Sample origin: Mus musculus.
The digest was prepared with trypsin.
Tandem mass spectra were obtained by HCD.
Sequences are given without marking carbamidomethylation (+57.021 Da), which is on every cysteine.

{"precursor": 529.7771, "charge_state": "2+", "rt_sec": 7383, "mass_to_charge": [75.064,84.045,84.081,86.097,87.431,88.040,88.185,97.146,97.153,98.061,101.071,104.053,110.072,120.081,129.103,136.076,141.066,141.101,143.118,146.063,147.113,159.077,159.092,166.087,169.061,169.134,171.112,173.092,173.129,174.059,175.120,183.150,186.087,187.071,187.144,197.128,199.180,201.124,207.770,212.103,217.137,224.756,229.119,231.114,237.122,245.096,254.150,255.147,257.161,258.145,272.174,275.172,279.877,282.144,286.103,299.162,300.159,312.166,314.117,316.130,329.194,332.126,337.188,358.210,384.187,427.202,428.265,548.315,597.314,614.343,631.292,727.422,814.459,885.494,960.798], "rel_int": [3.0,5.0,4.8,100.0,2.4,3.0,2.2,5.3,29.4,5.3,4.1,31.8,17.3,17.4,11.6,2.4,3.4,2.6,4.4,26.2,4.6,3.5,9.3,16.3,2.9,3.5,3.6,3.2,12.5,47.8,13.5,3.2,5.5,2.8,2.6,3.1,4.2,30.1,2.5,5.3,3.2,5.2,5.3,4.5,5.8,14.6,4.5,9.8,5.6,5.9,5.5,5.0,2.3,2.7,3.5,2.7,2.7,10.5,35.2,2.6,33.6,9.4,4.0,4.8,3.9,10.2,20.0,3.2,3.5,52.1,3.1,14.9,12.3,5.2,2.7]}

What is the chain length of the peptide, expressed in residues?
Its length is 9 residues.

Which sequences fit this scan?
[+42.0106]-MASIWVGPR
How sure: confident, 99%

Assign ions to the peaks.
175.120 is y1 +R; 272.174 is y2 +P; 329.194 is y3 +G; 428.265 is y4 +V; 614.343 is y5 +W; 727.422 is y6 +I; 814.459 is y7 +S; 885.494 is y8 +A; 174.059 is b1 +[+42.0106]-M; 245.096 is b2 +A; 332.126 is b3 +S; 631.292 is b5 +IW; 255.147 is y2-NH3; 312.166 is y3-NH3; 597.314 is y5-NH3; 299.162 is y5-NH3 2+; 314.117 is b3-H2O; 427.202 is b4-H2O; 146.063 is a1; 141.066 is int AS-H2O; 159.077 is int AS; 173.129 is int SI-CO; 201.124 is int SI; 254.150 is int VGP; 86.097 is imm(L/I); 104.053 is imm(M); 159.092 is imm(W)

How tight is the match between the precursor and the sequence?
The error is +1.7 ppm relative to the theoretical m/z of 529.7762.

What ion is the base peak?
The signal at m/z 86.097 corresponds to imm(L/I), namely the immonium ion of leucine or isoleucine.

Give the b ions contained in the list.
b1, b2, b3 and b5.

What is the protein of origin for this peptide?
Annexin A3 (Anxa3, O35639), residues 1 to 9.